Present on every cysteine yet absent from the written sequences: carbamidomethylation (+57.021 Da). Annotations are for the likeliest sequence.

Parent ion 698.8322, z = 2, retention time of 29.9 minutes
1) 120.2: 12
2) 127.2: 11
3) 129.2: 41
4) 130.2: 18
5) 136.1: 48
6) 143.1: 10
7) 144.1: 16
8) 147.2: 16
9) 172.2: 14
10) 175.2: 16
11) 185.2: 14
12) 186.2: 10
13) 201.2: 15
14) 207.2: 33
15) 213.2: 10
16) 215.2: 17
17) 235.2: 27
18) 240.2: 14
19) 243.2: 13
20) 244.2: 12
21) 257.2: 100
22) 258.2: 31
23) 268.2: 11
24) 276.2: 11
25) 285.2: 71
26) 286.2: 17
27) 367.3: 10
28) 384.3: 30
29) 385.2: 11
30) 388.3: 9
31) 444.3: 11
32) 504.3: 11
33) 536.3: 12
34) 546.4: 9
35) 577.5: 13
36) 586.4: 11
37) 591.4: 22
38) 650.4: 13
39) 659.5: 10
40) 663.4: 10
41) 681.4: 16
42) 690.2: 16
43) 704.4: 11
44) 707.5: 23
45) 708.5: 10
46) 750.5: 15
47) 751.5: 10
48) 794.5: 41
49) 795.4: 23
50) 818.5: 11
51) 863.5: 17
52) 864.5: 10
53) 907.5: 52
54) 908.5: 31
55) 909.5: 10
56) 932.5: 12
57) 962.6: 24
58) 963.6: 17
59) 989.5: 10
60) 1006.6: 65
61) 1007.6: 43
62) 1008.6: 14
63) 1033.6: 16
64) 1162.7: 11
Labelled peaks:
mz,ion
129.2,y1-H2O
147.2,y1
207.2,a2
235.2,b2
276.2,y2
504.3,y4
591.4,y5
690.2,p-H2O^2+
704.4,y6
818.5,y7
932.5,y8
1033.6,y9
1162.7,y10
Peptide: YAETNNLSDIEK (near certain)
Chemical formula: C59H93N15O24
Precursor mass error: -1.4 ppm
Matched intensity: 18%
Bonds covered: 9 of 11
Protein match: Uncharacterized protein (A0A913XJ38)
Taxon: Exaiptasia diaphana
Precursor neutral mass: 1395.650 Da
Stretches of unproven order: Y1-A2, D9-I10

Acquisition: The biological source of the sample is Exaiptasia diaphana. Sample conditions: material: host tissue fraction (symbionts removed). Protein digestion was performed with trypsin. Acquired on Orbitrap Fusion Lumos with HCD. Fragment m/z values are accurate only to about 0.5.